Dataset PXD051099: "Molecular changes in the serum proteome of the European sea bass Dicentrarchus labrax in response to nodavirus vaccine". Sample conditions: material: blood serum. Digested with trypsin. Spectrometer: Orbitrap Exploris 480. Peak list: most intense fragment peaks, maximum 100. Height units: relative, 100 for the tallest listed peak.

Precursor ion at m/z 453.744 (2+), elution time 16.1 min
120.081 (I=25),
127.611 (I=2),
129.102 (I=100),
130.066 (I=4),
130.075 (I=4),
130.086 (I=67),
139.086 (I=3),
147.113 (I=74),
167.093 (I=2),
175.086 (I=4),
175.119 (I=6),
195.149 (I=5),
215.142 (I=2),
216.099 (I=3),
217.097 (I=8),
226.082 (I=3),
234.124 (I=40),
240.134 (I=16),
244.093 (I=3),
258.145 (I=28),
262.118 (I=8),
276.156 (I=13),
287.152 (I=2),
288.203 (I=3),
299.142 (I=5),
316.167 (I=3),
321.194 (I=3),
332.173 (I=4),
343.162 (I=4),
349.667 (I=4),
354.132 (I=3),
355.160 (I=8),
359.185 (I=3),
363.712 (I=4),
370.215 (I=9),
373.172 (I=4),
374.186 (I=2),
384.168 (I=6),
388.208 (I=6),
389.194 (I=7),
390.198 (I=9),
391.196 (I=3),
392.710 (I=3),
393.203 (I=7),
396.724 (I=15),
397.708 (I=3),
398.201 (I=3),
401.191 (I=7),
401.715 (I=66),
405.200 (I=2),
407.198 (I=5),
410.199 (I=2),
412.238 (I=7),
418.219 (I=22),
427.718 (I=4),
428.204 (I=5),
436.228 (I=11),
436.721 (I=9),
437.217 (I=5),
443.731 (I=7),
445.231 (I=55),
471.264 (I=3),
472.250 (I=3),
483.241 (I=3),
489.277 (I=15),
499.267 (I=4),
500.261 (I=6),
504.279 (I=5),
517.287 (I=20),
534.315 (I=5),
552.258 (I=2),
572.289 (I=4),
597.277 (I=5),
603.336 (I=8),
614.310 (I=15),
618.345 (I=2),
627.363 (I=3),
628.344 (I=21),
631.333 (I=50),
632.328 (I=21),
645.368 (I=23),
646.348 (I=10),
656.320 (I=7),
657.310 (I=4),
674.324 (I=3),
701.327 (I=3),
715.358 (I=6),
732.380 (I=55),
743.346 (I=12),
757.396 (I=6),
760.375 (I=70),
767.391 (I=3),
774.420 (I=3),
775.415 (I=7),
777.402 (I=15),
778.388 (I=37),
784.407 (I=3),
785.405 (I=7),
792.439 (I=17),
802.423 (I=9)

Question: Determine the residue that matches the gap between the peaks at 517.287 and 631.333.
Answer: The difference is 114.046, which corresponds to asparagine (N), residue mass 114.043.

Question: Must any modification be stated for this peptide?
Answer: The answer is no.

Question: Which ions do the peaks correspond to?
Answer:
  147.113 y1
  276.156 y2
  390.198 y3
  645.368 y5
  792.439 y6
  396.724 y6++
  262.118 b2
  418.219 b3
  517.287 b4
  631.333 b5
  316.167 b5++
  760.375 b6
  129.102 y1-H2O
  130.086 y1-NH3
  258.145 y2-H2O
  373.172 y3-NH3
  471.264 y4-H2O
  627.363 y5-H2O
  628.344 y5-NH3
  774.420 y6-H2O
  775.415 y6-NH3
  388.208 y6-NH3++
  401.191 b3-NH3
  500.261 b4-NH3
  614.310 b5-NH3
  743.346 b6-NH3
  234.124 a2
  603.336 a5
  732.380 a6
  445.231 prec-NH3++
  216.099 internal NE-CO
  226.082 internal NE-H2O
  244.093 internal NE
  343.162 internal VNE
  120.081 Imm-F

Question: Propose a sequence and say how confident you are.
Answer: NFRVNEK (0.99)

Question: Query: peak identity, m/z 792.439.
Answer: The ion y6 gives the peak at m/z 792.439; it corresponds to the last 6 residues (FRVNEK), charge 1+.

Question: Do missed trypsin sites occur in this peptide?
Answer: Yes; the enzyme missed 1, after R3.

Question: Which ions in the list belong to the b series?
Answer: b2, b3, b4, b5 and b6.

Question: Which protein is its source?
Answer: Serpin peptidase inhibitor, clade D (heparin cofactor), member 1 (serpind1, A0A8C4F9N2), residues 317 to 323.